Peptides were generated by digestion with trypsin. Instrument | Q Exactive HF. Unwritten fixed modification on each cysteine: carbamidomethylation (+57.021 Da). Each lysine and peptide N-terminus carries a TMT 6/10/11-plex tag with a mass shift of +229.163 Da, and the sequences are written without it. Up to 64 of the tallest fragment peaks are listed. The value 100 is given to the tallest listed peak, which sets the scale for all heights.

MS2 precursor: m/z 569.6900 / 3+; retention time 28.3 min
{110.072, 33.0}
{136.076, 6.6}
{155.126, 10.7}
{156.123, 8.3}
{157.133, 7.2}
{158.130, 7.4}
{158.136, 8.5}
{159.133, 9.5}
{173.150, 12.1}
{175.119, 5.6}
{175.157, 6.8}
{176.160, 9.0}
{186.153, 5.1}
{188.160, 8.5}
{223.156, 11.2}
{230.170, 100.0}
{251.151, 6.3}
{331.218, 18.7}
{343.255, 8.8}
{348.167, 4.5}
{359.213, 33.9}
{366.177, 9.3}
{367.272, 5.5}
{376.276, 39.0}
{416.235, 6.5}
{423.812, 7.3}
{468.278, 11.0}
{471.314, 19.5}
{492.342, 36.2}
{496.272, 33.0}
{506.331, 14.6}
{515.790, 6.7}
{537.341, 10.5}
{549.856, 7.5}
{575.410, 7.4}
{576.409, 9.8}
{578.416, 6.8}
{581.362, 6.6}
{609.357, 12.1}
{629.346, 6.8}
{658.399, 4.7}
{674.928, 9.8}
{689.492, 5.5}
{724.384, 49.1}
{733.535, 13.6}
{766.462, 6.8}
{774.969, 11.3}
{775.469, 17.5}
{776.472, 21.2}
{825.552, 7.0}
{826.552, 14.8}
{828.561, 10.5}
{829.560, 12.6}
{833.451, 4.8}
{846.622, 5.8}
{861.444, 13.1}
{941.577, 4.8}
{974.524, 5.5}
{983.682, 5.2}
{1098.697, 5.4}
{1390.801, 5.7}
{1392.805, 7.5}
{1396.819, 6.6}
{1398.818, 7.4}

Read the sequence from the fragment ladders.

Converting the precursor at m/z 569.6900 (3+) to neutral mass gives 1706.048 Da.

From the C-terminus, the y series, with water plus one proton (19.018) as its origin:
y1 376.276: +357.258 = K(+229.16)
y2 733.535: +357.259 = K(+229.16)
y3 846.622: +113.087 = L/I
y4 983.682: +137.060 = H
y5 1098.697: +115.015 = D
Mass difference, last y ion to MH+: 608.36 = an unresolved gap

Series: b; read from: N-terminus; start: a proton (1.007):
b1 359.213: +358.206 = E with the terminal +229.16
b2 496.272: +137.059 = H
b3 609.357: +113.085 = L/I
b4 724.384: +115.027 = D
b5 861.444: +137.060 = H
b6 974.524: +113.080 = L/I
End of the b ladder to MH+ - H2O: 714.52 = possibly K(+229.16) + K(+229.16)

For the matched peptide, EHIDHIKK, the calculated mass is 1706.045 Da. The masses do not tell L from I, so that choice is not read from the ladders.

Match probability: 99%
Fragment ions:
376.276 y_1 +K
733.535 y_2 +K
367.272 y_2++
846.622 y_3 +I
423.812 y_3++
983.682 y_4 +H
492.342 y_4++
1098.697 y_5 +D
549.856 y_5++
674.928 y_7++ +HI
359.213 b_1 +E
496.272 b_2 +H
609.357 b_3 +I
724.384 b_4 +D
861.444 b_5 +H
974.524 b_6 +I
331.218 a_1
468.278 a_2
581.362 a_3
833.451 a_5
223.156 int HI-CO
251.151 int HI
366.177 int HID
110.072 imm. H
230.170 tag ion